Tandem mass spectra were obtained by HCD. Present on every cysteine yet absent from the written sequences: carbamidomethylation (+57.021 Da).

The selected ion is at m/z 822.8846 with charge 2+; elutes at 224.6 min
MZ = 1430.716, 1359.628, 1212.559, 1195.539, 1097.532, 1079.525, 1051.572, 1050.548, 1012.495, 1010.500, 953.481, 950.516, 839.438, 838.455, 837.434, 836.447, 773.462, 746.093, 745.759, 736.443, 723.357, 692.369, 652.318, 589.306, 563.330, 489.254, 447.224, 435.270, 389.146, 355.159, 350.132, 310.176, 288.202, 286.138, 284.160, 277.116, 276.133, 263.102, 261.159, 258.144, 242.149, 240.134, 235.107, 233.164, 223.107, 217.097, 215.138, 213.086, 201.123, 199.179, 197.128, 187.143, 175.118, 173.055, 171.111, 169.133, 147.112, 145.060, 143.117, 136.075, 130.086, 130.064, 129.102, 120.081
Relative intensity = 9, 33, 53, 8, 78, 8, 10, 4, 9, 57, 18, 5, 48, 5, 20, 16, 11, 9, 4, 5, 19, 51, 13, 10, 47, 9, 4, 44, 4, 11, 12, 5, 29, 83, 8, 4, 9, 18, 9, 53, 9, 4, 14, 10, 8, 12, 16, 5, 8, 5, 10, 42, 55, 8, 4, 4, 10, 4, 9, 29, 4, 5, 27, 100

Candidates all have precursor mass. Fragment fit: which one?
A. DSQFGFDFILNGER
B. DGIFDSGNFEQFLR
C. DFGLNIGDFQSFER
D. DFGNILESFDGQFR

Option B. Matched fragment ions of the b and y series: 1 for A, 13 for B, 3 for C and 3 for D.

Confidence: high
Marked peaks:
immonium F	120.08
GI-CO internal	143.12
a2	145.06
GI internal	171.11
b2	173.06
y1	175.12
IF-CO internal	233.16
FD-CO internal	235.11
a3	258.14
IF internal	261.16
FD internal	263.10
QF internal	276.13
FE internal	277.12
b3	286.14
y2	288.20
FDS internal	350.13
y3	435.27
y4	563.33
y5	692.37
y6	839.44
y7	953.48
y8	1010.50
y9-H2O	1079.53
y9	1097.53
y10-NH3	1195.54
y10	1212.56
y11	1359.63